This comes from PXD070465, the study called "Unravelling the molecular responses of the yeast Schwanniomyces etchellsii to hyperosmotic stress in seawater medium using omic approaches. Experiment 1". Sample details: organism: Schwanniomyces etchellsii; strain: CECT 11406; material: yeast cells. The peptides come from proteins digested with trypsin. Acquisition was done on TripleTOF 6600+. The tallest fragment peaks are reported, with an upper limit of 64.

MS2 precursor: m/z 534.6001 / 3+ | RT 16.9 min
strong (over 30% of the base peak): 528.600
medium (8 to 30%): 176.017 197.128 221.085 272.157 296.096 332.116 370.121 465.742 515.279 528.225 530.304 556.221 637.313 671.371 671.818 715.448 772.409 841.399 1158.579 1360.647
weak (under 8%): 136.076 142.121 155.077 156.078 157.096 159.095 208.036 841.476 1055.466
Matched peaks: {"530.304": "y4", "465.742": "y7 2+", "515.279": "y8 2+", "1158.579": "y9", "637.313": "y10 2+", "1360.647": "y11", "671.818": "y11-H2O 2+", "556.221": "b5-NH3", "1055.466": "b9-NH3", "528.600": "precursor-H2O 3+"}
Leading candidate: QLSDEVRDEINQR, 99%
Chemical formula: C64H108N22O26; Monoisotopic mass: 1600.7805 Da; Bonds covered: 6 of 12; Order not fixed by the main ion series: Q1-L2, R7-E9, I10-R13